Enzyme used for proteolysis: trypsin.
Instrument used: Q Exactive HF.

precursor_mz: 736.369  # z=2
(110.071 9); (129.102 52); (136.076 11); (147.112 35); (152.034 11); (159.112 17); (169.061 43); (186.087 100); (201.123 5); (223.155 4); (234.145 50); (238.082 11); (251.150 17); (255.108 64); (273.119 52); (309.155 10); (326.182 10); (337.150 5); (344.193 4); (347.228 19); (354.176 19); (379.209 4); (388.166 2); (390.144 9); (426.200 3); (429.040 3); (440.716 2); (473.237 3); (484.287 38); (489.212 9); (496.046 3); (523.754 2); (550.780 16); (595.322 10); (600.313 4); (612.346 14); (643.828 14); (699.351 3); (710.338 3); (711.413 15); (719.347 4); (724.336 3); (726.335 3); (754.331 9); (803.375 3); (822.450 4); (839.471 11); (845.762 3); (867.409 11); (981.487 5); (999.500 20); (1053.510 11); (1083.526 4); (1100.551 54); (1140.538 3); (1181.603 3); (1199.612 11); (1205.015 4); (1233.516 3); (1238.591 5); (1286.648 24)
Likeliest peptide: GQSVTC[+57.0215]QVQHLSK, 0.99
Modified residues: carbamidomethylation on C6 | Matched intensity: 83% | Bonds covered: 11 of 12 | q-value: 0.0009 | Stretches of unproven order: G1-Q2
Fragment ions:
(110.071 9) immonium H; (129.102 52) y1-H2O; (136.076 11) none; (147.112 35) y1; (152.034 11) none; (159.112 17) none; (169.061 43) b2-NH3; (186.087 100) b2; (201.123 5) int VT; (223.155 4) int HL-CO; (234.145 50) y2; (238.082 11) none; (251.150 17) int HL; (255.108 64) b3-H2O; (273.119 52) b3; (309.155 10) none; (326.182 10) none; (337.150 5) none; (344.193 4) none; (347.228 19) y3; (354.176 19) b4-H2O; (379.209 4) int QHL; (388.166 2) int C[+57.0215]QV; (390.144 9) int TC[+57.0215]Q; (426.200 3) none; (429.040 3) none; (440.716 2) none; (473.237 3) b5; (484.287 38) y4; (489.212 9) int VTC[+57.0215]Q; (496.046 3) none; (523.754 2) none; (550.780 16) y9++; (595.322 10) y5-NH3; (600.313 4) y10++; (612.346 14) y5; (643.828 14) y11++; (699.351 3) y12-NH3++; (710.338 3) none; (711.413 15) y6; (719.347 4) none; (724.336 3) none; (726.335 3) none; (754.331 9) none; (803.375 3) none; (822.450 4) y7-NH3; (839.471 11) y7; (845.762 3) none; (867.409 11) none; (981.487 5) y8-H2O; (999.500 20) y8; (1053.510 11) none; (1083.526 4) y9-NH3; (1100.551 54) y9; (1140.538 3) none; (1181.603 3) y10-H2O; (1199.612 11) y10; (1205.015 4) none; (1233.516 3) none; (1238.591 5) b11; (1286.648 24) y11